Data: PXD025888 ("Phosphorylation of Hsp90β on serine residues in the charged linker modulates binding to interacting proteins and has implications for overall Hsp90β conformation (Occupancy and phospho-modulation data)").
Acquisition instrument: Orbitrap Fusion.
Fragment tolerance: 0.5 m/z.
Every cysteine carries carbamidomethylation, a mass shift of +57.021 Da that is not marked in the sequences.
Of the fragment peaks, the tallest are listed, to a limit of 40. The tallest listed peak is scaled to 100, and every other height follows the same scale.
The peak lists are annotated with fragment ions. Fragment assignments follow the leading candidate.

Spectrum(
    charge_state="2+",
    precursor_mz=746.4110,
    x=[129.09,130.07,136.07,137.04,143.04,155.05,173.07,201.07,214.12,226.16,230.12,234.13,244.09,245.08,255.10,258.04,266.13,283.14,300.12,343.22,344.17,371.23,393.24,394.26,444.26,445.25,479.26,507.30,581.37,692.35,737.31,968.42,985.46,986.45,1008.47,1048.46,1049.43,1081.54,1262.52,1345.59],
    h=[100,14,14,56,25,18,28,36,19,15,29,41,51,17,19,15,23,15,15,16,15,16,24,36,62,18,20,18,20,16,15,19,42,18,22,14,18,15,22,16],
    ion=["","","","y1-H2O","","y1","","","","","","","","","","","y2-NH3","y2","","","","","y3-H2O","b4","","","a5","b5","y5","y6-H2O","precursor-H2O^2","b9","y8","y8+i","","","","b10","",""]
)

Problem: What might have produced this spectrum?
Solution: K(+8.01)ADAIFQEGIQQK(+8.01) (prob. 99%)